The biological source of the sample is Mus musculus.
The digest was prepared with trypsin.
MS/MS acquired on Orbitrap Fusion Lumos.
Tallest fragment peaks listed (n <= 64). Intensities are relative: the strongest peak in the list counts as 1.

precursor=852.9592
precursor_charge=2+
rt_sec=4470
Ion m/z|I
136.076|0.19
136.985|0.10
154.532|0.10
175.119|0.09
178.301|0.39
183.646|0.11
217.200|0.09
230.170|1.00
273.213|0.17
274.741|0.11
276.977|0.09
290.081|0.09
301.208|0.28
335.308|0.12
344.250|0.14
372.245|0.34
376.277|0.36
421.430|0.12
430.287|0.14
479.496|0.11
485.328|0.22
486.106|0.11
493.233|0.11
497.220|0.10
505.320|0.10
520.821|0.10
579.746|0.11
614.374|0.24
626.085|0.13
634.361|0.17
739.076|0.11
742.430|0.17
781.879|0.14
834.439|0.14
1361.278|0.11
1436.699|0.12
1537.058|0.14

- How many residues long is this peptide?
  Number of residues: 11.

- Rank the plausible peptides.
  1. (tmt)-AALEQEAEEEK(tmt), 99%

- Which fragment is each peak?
  intact tag = 230.170; y1 = 376.277; b2 = 372.245; b1 = 301.208; b4 = 614.374; b3 = 485.328; y3 = 634.361; a1 = 273.213; b5 = 742.430; y5 = 834.439; a2 = 344.250; y2 = 505.320

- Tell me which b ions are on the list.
  b1, b2, b3, b4 and b5.